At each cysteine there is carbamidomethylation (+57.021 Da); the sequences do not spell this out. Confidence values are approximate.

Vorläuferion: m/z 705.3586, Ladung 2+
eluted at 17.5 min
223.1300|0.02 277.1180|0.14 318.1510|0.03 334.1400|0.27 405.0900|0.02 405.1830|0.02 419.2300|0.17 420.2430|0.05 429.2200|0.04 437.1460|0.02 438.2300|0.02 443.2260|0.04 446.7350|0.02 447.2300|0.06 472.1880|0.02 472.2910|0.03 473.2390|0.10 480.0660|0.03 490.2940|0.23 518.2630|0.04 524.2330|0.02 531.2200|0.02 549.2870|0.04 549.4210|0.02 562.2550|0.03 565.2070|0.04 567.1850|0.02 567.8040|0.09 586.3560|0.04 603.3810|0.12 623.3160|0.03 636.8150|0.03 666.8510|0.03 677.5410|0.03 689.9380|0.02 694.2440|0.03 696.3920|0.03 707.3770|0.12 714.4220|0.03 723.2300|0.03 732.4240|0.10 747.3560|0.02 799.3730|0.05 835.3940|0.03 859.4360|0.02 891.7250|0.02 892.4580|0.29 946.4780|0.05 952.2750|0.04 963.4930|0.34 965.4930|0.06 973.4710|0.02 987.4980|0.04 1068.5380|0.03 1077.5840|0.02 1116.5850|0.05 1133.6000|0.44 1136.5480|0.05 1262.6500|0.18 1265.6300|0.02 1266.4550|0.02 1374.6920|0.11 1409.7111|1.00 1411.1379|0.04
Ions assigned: 490.2940 -> y4 | 603.3810 -> y5 +I | 732.4240 -> y6 +E | 892.4580 -> y7 +C | 446.7350 -> y7^2 | 963.4930 -> y8 +A | 1133.6000 -> y10 +GI | 1262.6500 -> y11 +E | 277.1180 -> b2 +FE | 334.1400 -> b3 +G | 447.2300 -> b4 +I | 518.2630 -> b5 +A | 472.2910 -> y4-H2O | 586.3560 -> y5-NH3 | 714.4220 -> y6-H2O | 946.4780 -> y8-NH3 | 473.2390 -> y8-H2O^2 | 1116.5850 -> y10-NH3 | 623.3160 -> y11-NH3^2 | 429.2200 -> b4-H2O | 419.2300 -> a4 | 1409.7111 -> precursor
Best candidate: FEGIACEISKQK
Assignment confidence: 0.99
Next best: none in contention
Elemental formula: C61H100N16O20S
Calculated monoisotopic mass: 1408.7021 Da
Matched intensity: 72%
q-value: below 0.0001
Protein match: Complement component C9 (C9, P02748)
Species: Homo sapiens
Order taken from the database: S9-K12

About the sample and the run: Source organism: Homo sapiens. Protein digestion was performed with trypsin. Instrument for these spectra: maXis.